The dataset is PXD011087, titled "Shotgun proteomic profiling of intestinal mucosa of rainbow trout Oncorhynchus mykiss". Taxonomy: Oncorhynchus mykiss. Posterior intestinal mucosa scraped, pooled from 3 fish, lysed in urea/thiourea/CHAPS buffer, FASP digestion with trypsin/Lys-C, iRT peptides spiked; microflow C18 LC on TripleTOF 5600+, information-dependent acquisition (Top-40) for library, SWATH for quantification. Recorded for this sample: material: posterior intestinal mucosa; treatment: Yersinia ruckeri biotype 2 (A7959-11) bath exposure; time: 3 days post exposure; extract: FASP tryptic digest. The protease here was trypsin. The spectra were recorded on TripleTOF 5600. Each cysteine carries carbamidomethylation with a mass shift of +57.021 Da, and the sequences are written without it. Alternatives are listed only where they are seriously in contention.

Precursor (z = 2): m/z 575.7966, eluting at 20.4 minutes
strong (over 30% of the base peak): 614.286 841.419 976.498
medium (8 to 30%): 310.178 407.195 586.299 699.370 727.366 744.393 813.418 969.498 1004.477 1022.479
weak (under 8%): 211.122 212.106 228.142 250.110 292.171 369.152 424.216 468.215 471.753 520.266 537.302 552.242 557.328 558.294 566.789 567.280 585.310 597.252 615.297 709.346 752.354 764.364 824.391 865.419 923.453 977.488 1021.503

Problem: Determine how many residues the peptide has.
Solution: 9 amino acid residues.

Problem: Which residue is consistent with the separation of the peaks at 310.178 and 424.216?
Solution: The peaks are 114.038 apart, matching asparagine (N) with residue mass 114.043.

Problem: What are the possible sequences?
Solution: AREQELNYK, high

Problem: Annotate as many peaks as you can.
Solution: y2 at 310.178 | y3 at 424.216 | y4 at 537.302 | y7 at 923.453 | b2 at 228.142 | b5 at 614.286 | b6 at 727.366 | b7 at 841.419 | b8 at 1004.477 | y3-17 at 407.195 | y4-17 at 520.266 | b2-17 at 211.122 | b4-17 at 468.215 | b5-17 at 597.252 | b7-17 at 824.391 | a7 at 813.418 | precursor-18^2+ at 566.789 | precursor-17^2+ at 567.280

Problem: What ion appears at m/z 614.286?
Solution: Identity of m/z 614.286: b5 - the first 5 residues (AREQE), charge 1+.